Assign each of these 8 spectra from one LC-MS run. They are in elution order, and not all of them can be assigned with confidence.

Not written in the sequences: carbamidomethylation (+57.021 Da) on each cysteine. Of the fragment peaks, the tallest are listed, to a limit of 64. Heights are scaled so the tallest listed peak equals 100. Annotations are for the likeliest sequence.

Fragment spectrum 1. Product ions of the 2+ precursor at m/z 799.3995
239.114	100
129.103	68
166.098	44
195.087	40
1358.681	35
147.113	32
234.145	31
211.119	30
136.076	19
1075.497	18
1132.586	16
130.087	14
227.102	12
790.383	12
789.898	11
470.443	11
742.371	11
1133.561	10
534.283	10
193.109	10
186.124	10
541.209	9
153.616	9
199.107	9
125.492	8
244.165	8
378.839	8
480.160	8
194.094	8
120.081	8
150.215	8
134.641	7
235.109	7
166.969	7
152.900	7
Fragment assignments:
  147.113 y1 +K
  234.145 y2 +S
  534.283 y5 +NSV
  1132.586 y10
  1358.681 y12 +PE
  239.114 b2 +HT
  129.103 y1-H2O
  130.087 y1-NH3
  211.119 a2
  789.898 prec-H2O++
  790.383 prec-NH3++
  199.107 TP internal
  227.102 PE internal
Match: HTPEIEENLNSVSK isolated at M+1 [highly likely]
PTMs: none
Calculated mass: 1595.7791 Da
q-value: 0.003

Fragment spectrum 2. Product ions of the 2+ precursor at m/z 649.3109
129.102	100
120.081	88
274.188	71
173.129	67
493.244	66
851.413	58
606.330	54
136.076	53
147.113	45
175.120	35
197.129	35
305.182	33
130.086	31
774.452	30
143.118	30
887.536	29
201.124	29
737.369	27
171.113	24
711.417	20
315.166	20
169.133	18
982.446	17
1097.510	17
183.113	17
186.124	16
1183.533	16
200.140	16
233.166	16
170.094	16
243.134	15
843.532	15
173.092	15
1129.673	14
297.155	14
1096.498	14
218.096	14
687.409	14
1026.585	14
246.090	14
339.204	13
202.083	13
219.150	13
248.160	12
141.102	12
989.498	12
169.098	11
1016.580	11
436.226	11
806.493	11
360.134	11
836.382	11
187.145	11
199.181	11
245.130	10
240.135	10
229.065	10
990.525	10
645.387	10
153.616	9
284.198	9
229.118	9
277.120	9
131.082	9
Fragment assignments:
  147.113 y1 +K
  248.160 y2 +T
  305.182 y3 +G
  436.226 y4 +M
  493.244 y5 +G
  606.330 y6 +L
  737.369 y7 +M
  851.413 y8 +N
  982.446 y9 +M
  1096.498 y10 +N
  1183.533 y11 +S
  201.124 b2 +LS
  315.166 b3 +N
  129.102 y1-H2O
  130.086 y1-NH3
  183.113 b2-H2O
  297.155 b3-H2O
  173.129 a2
  246.090 GMG internal
  360.134 NMN internal
  1097.510 y10 13C
Match: LSNMNMLGMGTK isolated at M+1 [almost certain]
PTMs: none
Calculated mass: 1295.6036 Da
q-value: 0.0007

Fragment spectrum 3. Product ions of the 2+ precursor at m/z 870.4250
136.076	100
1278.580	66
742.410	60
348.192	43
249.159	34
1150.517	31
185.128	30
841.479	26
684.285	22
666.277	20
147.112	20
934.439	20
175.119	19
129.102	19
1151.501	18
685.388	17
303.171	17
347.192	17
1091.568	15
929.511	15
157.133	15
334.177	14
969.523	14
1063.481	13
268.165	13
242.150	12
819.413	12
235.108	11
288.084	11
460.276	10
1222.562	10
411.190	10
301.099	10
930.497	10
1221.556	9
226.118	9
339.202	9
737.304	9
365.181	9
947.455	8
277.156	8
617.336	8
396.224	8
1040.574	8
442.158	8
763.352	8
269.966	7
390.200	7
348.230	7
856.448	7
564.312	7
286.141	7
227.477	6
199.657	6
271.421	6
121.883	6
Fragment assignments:
  175.119 y1 +R
  617.336 y6
  819.413 y8 +MA
  934.439 y9 +D
  1063.481 y10 +E
  1150.517 y11 +S
  1221.556 y12 +A
  1278.580 y13 +G
  185.128 b2 +IA
  348.192 b3 +Y
  157.133 a2
  242.150 IGA internal
  334.177 YIG internal
  136.076 imm Y
  1222.562 y12 13C
Match: IAYIGASEDMANASAVR isolated at M+1 [almost certain]
PTMs: none
Calculated mass: 1737.8356 Da
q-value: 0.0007

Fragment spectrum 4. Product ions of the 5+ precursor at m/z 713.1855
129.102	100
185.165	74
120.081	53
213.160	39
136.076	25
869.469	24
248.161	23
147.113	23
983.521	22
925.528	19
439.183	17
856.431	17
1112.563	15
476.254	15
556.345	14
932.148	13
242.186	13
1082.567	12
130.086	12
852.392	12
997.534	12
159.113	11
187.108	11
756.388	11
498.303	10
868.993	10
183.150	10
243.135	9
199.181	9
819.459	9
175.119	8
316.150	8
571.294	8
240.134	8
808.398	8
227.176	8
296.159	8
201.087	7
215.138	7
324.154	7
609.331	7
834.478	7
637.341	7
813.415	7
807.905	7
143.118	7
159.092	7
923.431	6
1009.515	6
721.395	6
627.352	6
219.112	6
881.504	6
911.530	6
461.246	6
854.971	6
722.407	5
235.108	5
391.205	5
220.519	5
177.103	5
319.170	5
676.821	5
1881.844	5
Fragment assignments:
  147.113 y1 +K
  248.161 y2 +T
  498.303 y4 +HL
  627.352 y5 +E
  756.388 y6 +E
  869.469 y7 +I
  637.341 y10++ +FEK
  807.905 y13++ +PED
  856.431 y14++ +P
  571.294 y14+++
  213.160 b2 +LV
  868.993 b16++
  925.528 b17++ +L
  129.102 y1-H2O
  130.086 y1-NH3
  609.331 y5-H2O
  185.165 a2
  215.138 LT internal
  242.186 LK internal
  243.135 IE internal
  324.154 PPE internal
  439.183 PPED internal
  120.081 imm F
Match: LVLKGEKPLDGRPGEFLPPEDFEKIEEHLTK isolated at M+1 [highly likely]
PTMs: none
Calculated mass: 3559.8926 Da
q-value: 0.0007

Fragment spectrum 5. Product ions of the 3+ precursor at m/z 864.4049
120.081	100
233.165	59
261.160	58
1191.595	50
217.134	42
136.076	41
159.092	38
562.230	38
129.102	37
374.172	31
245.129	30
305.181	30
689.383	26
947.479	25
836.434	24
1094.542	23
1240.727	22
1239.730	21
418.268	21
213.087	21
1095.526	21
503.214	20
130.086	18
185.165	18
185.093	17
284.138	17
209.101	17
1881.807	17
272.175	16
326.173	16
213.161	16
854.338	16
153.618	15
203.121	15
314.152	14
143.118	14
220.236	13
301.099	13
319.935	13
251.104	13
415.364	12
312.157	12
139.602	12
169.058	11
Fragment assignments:
  305.181 y3 +GTK
  418.268 y4 +I
  689.383 y7 +AAE
  947.479 y9 +EE
  1094.542 y10 +F
  1191.595 y11 +P
  129.102 y1-H2O
  130.086 y1-NH3
  314.152 b3-H2O
  203.121 a2
  374.172 PFE internal
  503.214 PFEE internal
  562.230 PWYD internal
  854.338 PWYDYE internal
  120.081 imm F
  136.076 imm Y
  159.092 imm W
Match: MVTTPWYDYEIPFEEAAEIGTK isolated at M+1 [highly likely]
PTMs: none
Calculated mass: 2589.1985 Da
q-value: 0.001

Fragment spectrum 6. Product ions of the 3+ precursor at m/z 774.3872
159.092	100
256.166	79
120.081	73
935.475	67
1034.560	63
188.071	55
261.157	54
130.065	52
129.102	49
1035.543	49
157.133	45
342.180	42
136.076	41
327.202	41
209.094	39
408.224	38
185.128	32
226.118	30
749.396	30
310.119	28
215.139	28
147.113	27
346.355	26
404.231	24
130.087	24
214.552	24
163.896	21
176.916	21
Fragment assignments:
  147.113 y1 +K
  261.157 y2 +N
  408.224 y3 +F
  749.396 y6 +NNI
  935.475 y7 +W
  256.166 b3 +AAI
  327.202 b4 +A
  129.102 y1-H2O
  130.087 y1-NH3
  157.133 AI-CO internal
  185.128 AI internal
  342.180 NNI internal
  120.081 imm F
  159.092 imm W
Match: AAIAVEGSGWCALVWNNIFNK isolated at M+1 [highly likely]
PTMs: only the fixed ones
Calculated mass: 2319.1470 Da
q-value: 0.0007

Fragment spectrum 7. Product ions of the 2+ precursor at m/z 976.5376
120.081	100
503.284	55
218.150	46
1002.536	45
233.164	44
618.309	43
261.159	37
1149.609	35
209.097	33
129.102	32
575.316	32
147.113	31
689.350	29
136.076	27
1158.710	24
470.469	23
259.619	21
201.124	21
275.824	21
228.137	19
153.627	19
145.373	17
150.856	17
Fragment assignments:
  147.113 y1 +K
  218.150 y2 +A
  503.284 y5 +VAD
  618.309 y6 +N(+0.98)
  1002.536 y10
  261.159 b2 +FI
  575.316 b5 +NSL
  689.350 b6 +N
  1149.609 b10
  129.102 y1-H2O
  201.124 y2-NH3
  233.164 a2
  120.081 imm F
Match: FINSLNLFSLLAN(+0.98)VADAK isolated at M+1 [more likely than not]

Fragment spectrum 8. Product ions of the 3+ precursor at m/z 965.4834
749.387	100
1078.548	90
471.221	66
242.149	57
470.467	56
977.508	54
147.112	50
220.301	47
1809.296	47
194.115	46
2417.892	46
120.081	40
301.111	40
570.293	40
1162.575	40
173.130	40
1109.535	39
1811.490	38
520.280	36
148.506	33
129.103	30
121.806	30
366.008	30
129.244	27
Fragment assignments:
  147.112 y1 +K
  520.280 y4 +ELM
  749.387 y7 +GTA
  977.508 y9 +VE
  1078.548 y10 +T
  242.149 b3 +AAV
  570.293 b7
  129.103 y1-H2O
Match: AAVEAGAPDGLIQCM(+15.99)SILTVEGTAELMK isolated at M+3 [highly likely]
PTMs: oxidation on M15
Calculated mass: 2890.4126 Da
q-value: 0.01

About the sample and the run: Recorded for this sample: organism: Clostridium kluyveri-dominated enrichment culture; material: cell pellet; medium: mineral medium. Peptides were produced with trypsin as the protease. Instrument = Q Exactive; fragmentation = HCD.